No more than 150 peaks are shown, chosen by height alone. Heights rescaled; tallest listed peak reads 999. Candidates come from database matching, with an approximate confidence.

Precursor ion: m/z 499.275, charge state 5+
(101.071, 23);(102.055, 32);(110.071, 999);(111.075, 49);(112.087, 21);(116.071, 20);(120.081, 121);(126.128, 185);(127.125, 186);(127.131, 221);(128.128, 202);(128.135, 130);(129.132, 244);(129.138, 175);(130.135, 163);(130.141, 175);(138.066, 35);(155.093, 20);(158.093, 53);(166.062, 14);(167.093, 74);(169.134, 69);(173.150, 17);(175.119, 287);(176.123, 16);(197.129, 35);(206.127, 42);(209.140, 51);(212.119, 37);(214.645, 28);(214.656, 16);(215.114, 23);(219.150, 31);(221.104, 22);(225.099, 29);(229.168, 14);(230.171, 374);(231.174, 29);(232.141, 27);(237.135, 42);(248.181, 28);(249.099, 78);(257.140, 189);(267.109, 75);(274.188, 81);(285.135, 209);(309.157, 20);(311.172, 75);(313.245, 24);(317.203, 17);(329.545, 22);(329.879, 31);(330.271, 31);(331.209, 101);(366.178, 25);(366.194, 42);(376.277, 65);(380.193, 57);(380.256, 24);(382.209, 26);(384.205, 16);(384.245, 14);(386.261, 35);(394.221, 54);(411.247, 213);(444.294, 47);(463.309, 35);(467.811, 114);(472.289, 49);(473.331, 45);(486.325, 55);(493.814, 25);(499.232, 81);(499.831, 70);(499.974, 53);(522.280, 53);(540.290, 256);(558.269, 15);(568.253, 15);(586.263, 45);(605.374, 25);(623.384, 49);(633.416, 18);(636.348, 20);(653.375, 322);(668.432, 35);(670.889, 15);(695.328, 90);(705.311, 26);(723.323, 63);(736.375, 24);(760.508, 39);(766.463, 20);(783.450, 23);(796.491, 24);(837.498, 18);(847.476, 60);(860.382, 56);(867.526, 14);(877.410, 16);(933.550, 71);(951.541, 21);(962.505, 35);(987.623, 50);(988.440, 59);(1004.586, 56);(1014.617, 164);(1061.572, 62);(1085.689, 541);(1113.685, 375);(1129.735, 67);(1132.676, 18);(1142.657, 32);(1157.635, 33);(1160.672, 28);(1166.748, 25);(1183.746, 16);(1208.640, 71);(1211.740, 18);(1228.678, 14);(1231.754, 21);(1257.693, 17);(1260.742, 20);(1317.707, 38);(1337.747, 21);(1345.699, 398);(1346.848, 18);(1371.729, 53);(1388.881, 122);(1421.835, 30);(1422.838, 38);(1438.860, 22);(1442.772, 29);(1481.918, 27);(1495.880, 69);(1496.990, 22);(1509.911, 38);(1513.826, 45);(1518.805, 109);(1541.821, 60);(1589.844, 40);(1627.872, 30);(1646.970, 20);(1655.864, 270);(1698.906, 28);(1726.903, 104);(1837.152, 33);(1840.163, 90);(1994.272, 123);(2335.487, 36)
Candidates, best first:
- HFVDSHHQK(tmt)PVNAIIEHVR	0.99
Modified residues: a TMT 6/10/11-plex tag on K9; Share of listed intensity explained: 63%; Bonds covered: 15 of 18; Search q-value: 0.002; Taxon: Homo sapiens; Neutral mass: 2491.339 Da; Order not shown by the fragments: H1-F2, D4-S5, P10-V11
Ion assignments: 101.071: Q immonium, 102.055: E immonium, 110.071: H immonium, 111.075: H immonium isotope, 112.087: R-NH3 immonium, 120.081: F immonium, 126.128: reporter ion, 127.125: reporter ion, 127.131: reporter ion, 128.128: reporter ion, 128.135: reporter ion, 129.132: reporter ion, 129.138: reporter ion, 130.135: reporter ion, 130.141: reporter ion, 158.093: y1-NH3+, 169.134: internal-PV-CO, 175.119: y1+, 176.123: y1+ isotope, 197.129: internal-PV, 206.127: y3++, 209.140: internal-HV-CO, 225.099: internal-SH, 230.171: cleaved tag, 231.174: cleaved tag isotope, 237.135: internal-HV, 249.099: internal-EH-H2O, 257.140: a2+, 267.109: internal-EH, 274.188: y2+, 285.135: b2+, 311.172: internal-PVN, 366.178: internal-EHV, 366.194: b3-H2O+, 380.193: internal-IEH, 382.209: internal-PVNA, 384.205: b3+, 394.221: y3-NH3+, 411.247: y3+, 486.325: internal-QK(tmt), 522.280: y4-H2O+, 540.290: y4+, 558.269: a5+, 568.253: b5-H2O+, 586.263: b5+, 623.384: internal-HQK(tmt), 636.348: y5-NH3+, 653.375: y5+, 668.432: internal-K(tmt)PVN, 695.328: a6+, 705.311: b6-H2O+, 723.323: b6+, 766.463: y6+, 837.498: y7+, 860.382: b7+, 951.541: y8+, 988.440: b8+, 1317.707: a9+, 1345.699: b9+, 1513.826: a11+, 1541.821: b11+, 1627.872: a12+, 1655.864: b12+, 1698.906: a13+, 1726.903: b13+

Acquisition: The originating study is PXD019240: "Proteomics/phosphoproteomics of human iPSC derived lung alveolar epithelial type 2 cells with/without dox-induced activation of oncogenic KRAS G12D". The sample material stems from Homo sapiens. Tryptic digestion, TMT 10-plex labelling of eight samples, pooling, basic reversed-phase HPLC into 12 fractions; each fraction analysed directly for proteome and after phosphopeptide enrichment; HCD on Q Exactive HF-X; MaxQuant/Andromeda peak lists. The enzyme used for digestion was trypsin. The instrument was Q Exactive HF-X. The software merged each recognised isotope cluster into one peak at charge 1.